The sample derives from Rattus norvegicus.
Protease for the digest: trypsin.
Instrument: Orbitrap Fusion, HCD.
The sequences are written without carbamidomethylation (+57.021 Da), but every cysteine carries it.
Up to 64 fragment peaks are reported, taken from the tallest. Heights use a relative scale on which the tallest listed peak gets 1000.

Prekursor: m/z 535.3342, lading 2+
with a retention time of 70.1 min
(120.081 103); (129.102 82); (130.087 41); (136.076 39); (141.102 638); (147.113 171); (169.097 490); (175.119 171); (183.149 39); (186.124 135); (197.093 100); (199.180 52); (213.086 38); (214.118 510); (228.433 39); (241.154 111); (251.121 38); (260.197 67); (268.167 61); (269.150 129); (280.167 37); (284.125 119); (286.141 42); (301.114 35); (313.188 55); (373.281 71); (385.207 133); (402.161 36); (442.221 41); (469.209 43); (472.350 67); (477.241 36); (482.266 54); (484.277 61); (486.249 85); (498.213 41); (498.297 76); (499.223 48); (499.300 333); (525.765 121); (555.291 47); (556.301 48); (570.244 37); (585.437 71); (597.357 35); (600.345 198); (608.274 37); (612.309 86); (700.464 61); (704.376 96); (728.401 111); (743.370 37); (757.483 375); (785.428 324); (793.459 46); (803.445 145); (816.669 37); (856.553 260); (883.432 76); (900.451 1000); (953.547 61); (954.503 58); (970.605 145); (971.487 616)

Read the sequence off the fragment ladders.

Precursor record: m/z 535.3342 | charge 2+ | neutral mass 1068.654 Da.

y-ion series, C-terminus onward, starting at 19.018 (water plus a proton):
y1 147.113: +128.095 = K
y2 260.197: +113.084 = L/I
y3 373.281: +113.084 = L/I
y4 472.350: +99.069 = V
y5 585.437: +113.087 = L/I
y6 700.464: +115.027 = D
y7 757.483: +57.019 = G
y8 856.553: +99.070 = V
Remainder from the last y ion to MH+: 213.11 = a mass that would fit G + R, or N + V

b ladder as read from the N-terminus, with a proton (1.007) as the base:
b2 214.118: +213.111 = a mass that would fit G + R, or N + V
b3 313.188: +99.070 = V

That gives {213.111}VGDLVLLK; these steps do not settle the rest. Each L may be isoleucine.

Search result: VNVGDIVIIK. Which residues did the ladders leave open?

213.111 = VN (calculated 213.111)
Whole peptide: calculated 1068.654 Da, measured 1068.654.

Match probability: 99%
Fragment matches:
  129.10 y1-H2O
  130.09 y1-NH3
  147.11 y1
  186.12 a2
  197.09 b2-NH3
  214.12 b2
  260.20 y2
  286.14 internal-GDI
  313.19 b3
  373.28 y3
  385.21 internal-VGDI
  472.35 y4
  585.44 y5
  700.46 y6
  757.48 y7
  856.55 y8